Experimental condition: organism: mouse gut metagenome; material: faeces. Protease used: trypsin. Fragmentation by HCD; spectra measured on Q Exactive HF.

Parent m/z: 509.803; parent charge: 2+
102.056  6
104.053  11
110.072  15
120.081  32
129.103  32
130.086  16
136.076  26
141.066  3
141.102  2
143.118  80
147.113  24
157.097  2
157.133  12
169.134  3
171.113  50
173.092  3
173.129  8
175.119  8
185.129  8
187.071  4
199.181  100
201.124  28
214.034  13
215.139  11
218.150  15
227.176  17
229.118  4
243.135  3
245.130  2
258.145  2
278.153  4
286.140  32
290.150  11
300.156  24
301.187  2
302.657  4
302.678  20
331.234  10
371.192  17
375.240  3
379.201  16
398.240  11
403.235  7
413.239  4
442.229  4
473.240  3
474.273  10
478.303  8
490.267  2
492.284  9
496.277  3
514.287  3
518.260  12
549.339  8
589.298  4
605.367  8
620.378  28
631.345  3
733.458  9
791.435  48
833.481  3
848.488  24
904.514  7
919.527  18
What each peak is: 147.113 y1 +K, 218.150 y2 +A, 331.234 y3 +I, 478.303 y4 +F, 549.339 y5 +A, 620.378 y6 +A, 733.458 y7 +I, 848.488 y8 +D, 919.527 y9 +A, 171.113 b2 +VA, 286.140 b3 +D, 129.103 y1-18, 130.086 y1-17, 201.124 y2-17, 143.118 a2, 258.145 a3, 157.133 internal-IA-28, 185.129 internal-IA, 187.071 internal-AD, 229.118 internal-DI, 290.150 internal-AAF, 300.156 internal-ADI, 371.192 internal-ADIA, 403.235 internal-IAAF, 120.081 F immonium
Hits:
  VADIAAFIAK	very high
Formula: C48H79N11O13
Calculated monoisotopic mass: 1017.5859 Da
Explained intensity: 55%
Bonds covered: 9 of 9
Observed mass: 1017.591 Da
Order not shown by the fragments: none